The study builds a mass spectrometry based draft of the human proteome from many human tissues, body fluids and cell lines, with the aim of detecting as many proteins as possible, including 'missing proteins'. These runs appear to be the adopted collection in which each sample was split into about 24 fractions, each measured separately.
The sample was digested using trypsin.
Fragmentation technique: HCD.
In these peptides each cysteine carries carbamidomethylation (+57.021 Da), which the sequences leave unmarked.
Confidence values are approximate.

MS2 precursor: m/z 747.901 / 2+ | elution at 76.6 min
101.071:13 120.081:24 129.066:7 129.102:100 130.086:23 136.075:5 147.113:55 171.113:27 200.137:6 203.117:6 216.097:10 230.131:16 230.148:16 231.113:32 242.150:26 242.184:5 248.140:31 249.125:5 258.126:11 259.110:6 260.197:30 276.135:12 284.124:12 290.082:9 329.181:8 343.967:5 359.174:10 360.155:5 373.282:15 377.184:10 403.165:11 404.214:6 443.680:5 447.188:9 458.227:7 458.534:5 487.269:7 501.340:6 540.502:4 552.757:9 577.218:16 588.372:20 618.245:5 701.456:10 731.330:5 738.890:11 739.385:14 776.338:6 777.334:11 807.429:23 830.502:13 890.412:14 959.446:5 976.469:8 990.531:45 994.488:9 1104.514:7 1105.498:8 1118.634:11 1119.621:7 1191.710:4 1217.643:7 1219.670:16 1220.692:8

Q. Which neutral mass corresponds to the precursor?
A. The neutral mass is 1493.787 Da, from (m/z − 1.00728) × 2.

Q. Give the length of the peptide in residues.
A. Length: 12 residues.

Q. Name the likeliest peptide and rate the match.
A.
* QFTKCELSQLLK: 99%

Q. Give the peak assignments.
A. 101.07 a1 | 120.08 imm(F) | 129.10 y1-18 | 130.09 y1-17 | 147.11 y1 | 216.10 SQ internal | 231.11 FT-18 internal | 242.15 QL internal | 248.14 a2 | 249.13 FT internal | 258.13 b2-18 | 259.11 b2-17 | 260.20 y2 | 276.14 b2 | 290.08 CE internal | 329.18 LSQ internal | 359.17 b3-18 | 360.16 b3-17 | 373.28 y3 | 377.18 b3 | 403.17 CEL internal | 458.23 ELSQ internal | 487.27 b4-18 | 501.34 y4 | 552.76 b9-18^2+ | 588.37 y5 | 701.46 y6 | 739.39 parent-17^2+ | 776.34 b6-18 | 830.50 y7 | 890.41 b7-17 | 990.53 y8 | 1104.51 b9-18 | 1105.50 b9-17 | 1118.63 y9 | 1219.67 y10

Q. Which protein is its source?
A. Alpha-lactalbumin (LALBA, P00709), residues 21 to 32.

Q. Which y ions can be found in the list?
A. y1, y2, y3, y4, y5, y6, y7, y8, y9 and y10.

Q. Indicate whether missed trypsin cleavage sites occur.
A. 1 left uncut: after K4.

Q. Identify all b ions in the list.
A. b2 and b3.